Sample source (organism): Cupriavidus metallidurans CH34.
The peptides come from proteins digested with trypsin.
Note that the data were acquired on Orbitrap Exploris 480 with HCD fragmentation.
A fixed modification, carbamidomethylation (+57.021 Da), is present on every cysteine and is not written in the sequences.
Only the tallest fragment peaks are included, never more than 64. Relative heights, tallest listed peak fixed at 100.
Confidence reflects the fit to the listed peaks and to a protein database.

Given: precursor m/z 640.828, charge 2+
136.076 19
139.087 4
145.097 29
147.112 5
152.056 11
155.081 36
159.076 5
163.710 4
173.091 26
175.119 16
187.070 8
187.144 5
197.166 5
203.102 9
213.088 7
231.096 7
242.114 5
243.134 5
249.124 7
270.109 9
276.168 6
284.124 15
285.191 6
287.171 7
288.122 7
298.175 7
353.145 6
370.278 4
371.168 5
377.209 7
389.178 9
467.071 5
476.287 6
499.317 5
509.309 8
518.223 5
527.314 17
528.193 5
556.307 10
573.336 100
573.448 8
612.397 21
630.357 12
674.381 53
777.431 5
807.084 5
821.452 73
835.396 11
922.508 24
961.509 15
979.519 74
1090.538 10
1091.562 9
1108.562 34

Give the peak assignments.
175.119 → y1 +R
276.168 → y2 +T
377.209 → y3 +T
476.287 → y4 +V
573.336 → y5 +P
674.381 → y6 +T
821.452 → y7 +F
922.508 → y8 +T
979.519 → y9 +G
1108.562 → y10 +E
173.091 → b2 +AT
556.307 → y5-NH3
961.509 → y9-H2O
1090.538 → y10-H2O
155.081 → b2-H2O
284.124 → b3-H2O
145.097 → a2
159.076 → internal GT
187.070 → internal EG
203.102 → internal TT
213.088 → internal TE-H2O
231.096 → internal TE
249.124 → internal TF
298.175 → internal TPV

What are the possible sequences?
ATEGTFTPVTTR
Probability correct: 99%

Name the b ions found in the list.
b2.

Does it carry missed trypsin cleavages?
Count: 0.

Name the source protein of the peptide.
Surface antigen domain-containing protein (Rmet_1706, Q1LMN9), residues 75 to 86.